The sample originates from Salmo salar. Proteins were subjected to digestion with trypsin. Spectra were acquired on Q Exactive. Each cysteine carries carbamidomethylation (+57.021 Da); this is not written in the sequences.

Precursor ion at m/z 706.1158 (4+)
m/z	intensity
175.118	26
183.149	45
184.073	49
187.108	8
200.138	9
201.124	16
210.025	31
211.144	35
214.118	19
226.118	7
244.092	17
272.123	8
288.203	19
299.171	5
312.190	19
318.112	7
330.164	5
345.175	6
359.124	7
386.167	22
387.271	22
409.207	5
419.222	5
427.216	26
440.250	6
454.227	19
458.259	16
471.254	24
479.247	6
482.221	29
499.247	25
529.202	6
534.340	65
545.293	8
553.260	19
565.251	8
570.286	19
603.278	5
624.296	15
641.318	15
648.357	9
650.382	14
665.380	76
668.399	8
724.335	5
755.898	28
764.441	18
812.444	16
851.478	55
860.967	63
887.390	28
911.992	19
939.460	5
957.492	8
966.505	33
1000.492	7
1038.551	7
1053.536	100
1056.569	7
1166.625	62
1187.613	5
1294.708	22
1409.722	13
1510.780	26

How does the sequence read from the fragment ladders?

The precursor m/z of 706.1158 at charge 4+ translates to a neutral mass of 2820.434 Da.

y series, C-terminal end first, starting from the mass of water plus a proton (19.018):
y1 175.118: +156.100 = R
y2 288.203: +113.085 = L/I
y3 387.271: +99.068 = V
y4 534.340: +147.069 = F
y5 665.380: +131.040 = M
y6 764.441: +99.061 = V
y7 851.478: +87.037 = S
y8 966.505: +115.027 = D
y9 1053.536: +87.031 = S
y10 1166.625: +113.089 = L/I
y11 1294.708: +128.083 = K
y12 1409.722: +115.014 = D
y13 1510.780: +101.058 = T
Difference between MH+ and the last y ion: 1310.66 = an open gap

b ions read from the N-terminal end; the starting point is a proton (1.007):
b? 272.123: +271.116 = a gap (could be D + R, in either order)
b? 386.167: +114.044 = N
b? 499.247: +113.080 = L/I
b? 570.286: +71.039 = A
b? 641.318: +71.032 = A
b? 887.390: +246.072 = a gap (could be D + M, in either order)

Given the precursor mass, the b ion at 887.390 and the y ion at 1510.780 break bonds that are 424.28 apart: an open gap

Partial sequence: [gap 271.116]NLAA[gap 246.072][gap 424.28]TDKLSDSVMFVLR. I and L are not distinguished.

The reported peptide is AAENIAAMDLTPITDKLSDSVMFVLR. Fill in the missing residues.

271.116: AAE, 271.117 by calculation
246.072: MD, 246.067 by calculation
424.28: LTPI, 424.269 by calculation
Whole peptide: calculated 2820.440 Da, measured 2820.434.

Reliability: 0.99
Fragment ions: {"y1": 175.118, "int PI-CO": 183.149, "int SV": 187.108, "int LS": 201.124, "int PI": 211.144, "int EN": 244.092, "b3": 272.123, "y2": 288.203, "int NIA": 299.171, "int LTP": 312.190, "int AMD": 318.112, "int DLT": 330.164, "int TDK": 345.175, "b4": 386.167, "y3": 387.271, "int DLTP": 427.216, "int ITDK": 458.259, "a5": 471.254, "b5-NH3": 482.221, "b5": 499.247, "y4": 534.340, "b6-NH3": 553.260, "b6": 570.286, "b7-NH3": 624.296, "b7": 641.318, "y5-NH3": 648.357, "y5": 665.380, "int PITDKL": 668.399, "y13^2+": 755.898, "y6": 764.441, "y14^2+": 812.444, "y7": 851.478, "y15^2+": 860.967, "b9": 887.390, "y8": 966.505, "y9": 1053.536, "y10": 1166.625, "y11": 1294.708, "y12": 1409.722, "y13": 1510.780}